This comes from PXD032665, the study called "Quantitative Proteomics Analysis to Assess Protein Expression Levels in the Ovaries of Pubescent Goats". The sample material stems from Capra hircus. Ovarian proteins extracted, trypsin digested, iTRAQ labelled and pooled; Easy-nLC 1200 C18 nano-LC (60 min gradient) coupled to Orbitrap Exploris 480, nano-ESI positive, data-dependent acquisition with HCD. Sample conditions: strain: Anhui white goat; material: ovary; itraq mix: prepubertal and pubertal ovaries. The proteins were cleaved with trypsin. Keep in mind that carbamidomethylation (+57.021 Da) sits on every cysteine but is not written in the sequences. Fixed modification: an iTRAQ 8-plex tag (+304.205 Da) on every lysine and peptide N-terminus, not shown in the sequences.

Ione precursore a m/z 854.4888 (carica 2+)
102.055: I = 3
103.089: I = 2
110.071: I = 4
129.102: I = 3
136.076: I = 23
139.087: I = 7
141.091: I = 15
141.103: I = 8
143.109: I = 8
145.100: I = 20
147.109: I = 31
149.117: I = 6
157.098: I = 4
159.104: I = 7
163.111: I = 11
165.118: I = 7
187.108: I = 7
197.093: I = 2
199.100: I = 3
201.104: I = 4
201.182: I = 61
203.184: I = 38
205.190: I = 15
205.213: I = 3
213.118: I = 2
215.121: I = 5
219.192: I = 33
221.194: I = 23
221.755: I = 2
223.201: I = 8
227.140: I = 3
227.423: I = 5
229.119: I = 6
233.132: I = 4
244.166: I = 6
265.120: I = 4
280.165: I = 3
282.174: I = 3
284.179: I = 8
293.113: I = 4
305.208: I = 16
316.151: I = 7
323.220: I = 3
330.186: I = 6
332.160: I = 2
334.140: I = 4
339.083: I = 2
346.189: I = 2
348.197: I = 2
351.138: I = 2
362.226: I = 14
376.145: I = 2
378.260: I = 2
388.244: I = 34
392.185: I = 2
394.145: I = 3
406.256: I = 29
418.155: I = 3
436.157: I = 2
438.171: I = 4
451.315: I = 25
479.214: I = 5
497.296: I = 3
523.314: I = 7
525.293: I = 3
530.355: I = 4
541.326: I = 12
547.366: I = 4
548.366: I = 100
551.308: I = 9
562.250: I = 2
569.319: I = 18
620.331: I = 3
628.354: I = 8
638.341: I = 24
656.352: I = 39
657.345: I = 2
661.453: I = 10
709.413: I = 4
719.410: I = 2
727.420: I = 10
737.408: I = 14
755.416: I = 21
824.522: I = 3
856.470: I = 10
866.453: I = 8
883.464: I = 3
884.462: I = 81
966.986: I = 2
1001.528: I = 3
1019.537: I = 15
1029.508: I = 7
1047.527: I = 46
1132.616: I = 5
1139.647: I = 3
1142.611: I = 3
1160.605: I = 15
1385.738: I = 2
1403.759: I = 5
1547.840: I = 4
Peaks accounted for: 102.055 imm E | 136.076 imm Y | 187.108 int. SV | 229.119 int. VE | 293.113 int. EY | 305.208 tag ion | 316.151 int. SVE | 378.260 a1 | 406.256 b1 | 451.315 y1 | 530.355 y2-H2O | 541.326 a2 | 548.366 y2 | 551.308 b2-H2O | 569.319 b2 | 628.354 a3 | 638.341 b3-H2O | 656.352 b3 | 661.453 y3 | 727.420 a4 | 737.408 b4-H2O | 755.416 b4 | 824.522 y4 | 856.470 a5 | 866.453 b5-H2O | 884.462 b5 | 1029.508 b6-H2O | 1047.527 b6 | 1132.616 a7 | 1139.647 y7 | 1142.611 b7-H2O | 1160.605 b7
Possible sequences:
#1 TYSVEYLPK | confident
Elemental formula: C66[13C]14H126N16[15N]2O22 | Intensity explained: 52%